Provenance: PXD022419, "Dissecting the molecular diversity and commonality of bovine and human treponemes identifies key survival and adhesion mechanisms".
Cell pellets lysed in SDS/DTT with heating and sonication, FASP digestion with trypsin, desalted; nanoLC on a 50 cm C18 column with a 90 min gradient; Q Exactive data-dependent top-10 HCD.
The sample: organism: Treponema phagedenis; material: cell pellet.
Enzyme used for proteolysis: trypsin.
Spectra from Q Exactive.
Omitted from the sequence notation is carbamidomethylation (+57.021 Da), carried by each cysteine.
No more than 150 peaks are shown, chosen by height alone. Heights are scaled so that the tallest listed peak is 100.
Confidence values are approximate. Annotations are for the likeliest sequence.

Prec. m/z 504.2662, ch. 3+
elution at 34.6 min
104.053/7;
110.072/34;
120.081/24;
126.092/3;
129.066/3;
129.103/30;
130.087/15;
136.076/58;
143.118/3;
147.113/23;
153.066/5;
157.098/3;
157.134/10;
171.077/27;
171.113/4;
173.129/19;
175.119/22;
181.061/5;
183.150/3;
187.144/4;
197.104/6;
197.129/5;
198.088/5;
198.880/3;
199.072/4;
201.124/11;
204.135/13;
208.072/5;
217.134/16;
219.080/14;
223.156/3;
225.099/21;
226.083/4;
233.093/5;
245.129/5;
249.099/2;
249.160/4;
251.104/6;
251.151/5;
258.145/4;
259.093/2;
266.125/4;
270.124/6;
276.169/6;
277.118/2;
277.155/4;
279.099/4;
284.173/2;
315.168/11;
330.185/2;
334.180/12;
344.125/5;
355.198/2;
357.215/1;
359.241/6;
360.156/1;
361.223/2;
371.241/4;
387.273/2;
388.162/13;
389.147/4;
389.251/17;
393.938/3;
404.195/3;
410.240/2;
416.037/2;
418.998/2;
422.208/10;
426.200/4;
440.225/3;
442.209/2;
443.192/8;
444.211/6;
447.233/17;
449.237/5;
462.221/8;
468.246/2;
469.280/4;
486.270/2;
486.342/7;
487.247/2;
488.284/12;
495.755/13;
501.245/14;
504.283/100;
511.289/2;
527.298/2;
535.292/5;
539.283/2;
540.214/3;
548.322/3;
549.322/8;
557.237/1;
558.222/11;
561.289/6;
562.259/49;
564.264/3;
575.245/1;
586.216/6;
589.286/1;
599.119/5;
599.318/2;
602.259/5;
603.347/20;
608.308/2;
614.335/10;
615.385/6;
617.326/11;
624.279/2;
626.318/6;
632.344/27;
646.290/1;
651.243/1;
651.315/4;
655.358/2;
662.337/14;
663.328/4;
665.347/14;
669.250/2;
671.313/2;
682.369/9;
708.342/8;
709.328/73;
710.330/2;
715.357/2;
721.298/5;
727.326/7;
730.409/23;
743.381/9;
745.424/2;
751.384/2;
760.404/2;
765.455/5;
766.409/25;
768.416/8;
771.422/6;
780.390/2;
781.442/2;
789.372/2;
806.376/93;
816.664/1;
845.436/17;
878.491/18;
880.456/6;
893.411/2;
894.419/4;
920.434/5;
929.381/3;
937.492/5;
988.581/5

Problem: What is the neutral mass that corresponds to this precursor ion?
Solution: Subtract 1.00728 from the m/z and multiply the result by 3: 1509.777 Da.

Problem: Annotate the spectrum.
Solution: immonium M (104.053), immonium H (110.072), y1-H2O (129.103), y1-NH3 (130.087), immonium Y (136.076), y1 (147.113), a2 (197.104), b2 (225.099), int LSG (258.145), int PLSG (355.198), b3 (388.162), y4-H2O (404.195), y4 (422.208), b7^2 (440.225), y8^2 (449.237), b4 (501.245), int HYLI (527.298), y5 (535.292), b5 (614.335), b11^2 (617.326), y6 (632.344), y7-NH3 (743.381), b6 (751.384), y7 (760.404)

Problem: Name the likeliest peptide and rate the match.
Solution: SHYLIHQPLSGMK
Match probability: 0.99

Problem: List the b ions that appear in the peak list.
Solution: b2, b3, b4, b5, b6, b7 and b11.

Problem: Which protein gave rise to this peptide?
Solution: ATP-dependent Clp protease proteolytic subunit (clpP, A0A0B7GZ26, Treponema phagedenis), residues 116 to 128.